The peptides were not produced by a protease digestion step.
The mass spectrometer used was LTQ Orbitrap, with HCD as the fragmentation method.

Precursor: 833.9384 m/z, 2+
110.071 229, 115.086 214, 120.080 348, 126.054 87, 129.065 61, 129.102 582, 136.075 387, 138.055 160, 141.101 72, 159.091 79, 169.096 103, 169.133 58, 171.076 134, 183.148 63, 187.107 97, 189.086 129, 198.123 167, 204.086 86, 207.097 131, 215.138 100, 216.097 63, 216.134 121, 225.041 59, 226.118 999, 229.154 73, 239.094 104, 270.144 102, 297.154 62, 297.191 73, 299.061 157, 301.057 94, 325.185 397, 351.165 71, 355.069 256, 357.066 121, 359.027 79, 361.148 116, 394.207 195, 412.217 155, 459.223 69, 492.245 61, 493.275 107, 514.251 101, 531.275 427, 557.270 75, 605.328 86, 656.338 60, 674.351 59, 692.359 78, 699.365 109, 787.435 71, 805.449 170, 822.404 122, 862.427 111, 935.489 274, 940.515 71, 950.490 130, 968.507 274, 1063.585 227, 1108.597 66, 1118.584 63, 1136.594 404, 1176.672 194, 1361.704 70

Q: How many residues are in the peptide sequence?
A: It contains 15 residues.

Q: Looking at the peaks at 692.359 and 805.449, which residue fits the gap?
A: For a gap of 113.090, the match is leucine or isoleucine (L/I), with residue mass 113.084.

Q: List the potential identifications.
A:
1. SKLEFSIYPAPQVST, 99%

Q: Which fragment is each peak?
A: immonium F at 120.080 | immonium Y at 136.075 | y(2)-H2O at 189.086 | b(2)-H2O at 198.123 | y(2) at 207.097 | b(2) at 216.134 | internal APQ at 297.154 | internal PQV at 325.185 | internal PAPQ at 394.207 | internal PQVS at 412.217 | internal PAPQV at 493.275 | y(5)-NH3 at 514.251 | y(5) at 531.275 | b(5) at 605.328 | b(6)-H2O at 674.351 | b(6) at 692.359 | y(7) at 699.365 | b(7)-H2O at 787.435 | b(7) at 805.449 | y(8) at 862.427 | a(8) at 940.515 | b(8)-H2O at 950.490 | b(8) at 968.507 | a(10) at 1108.597 | b(10)-H2O at 1118.584 | b(10) at 1136.594 | b(12) at 1361.704

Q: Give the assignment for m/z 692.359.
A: What appears at m/z 692.359 is b(6), namely the first 6 residues (SKLEFS), charge 1+.

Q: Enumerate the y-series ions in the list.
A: y2, y5, y7 and y8.

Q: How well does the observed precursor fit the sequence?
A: Error +0.5 ppm vs. calculated m/z 833.9380.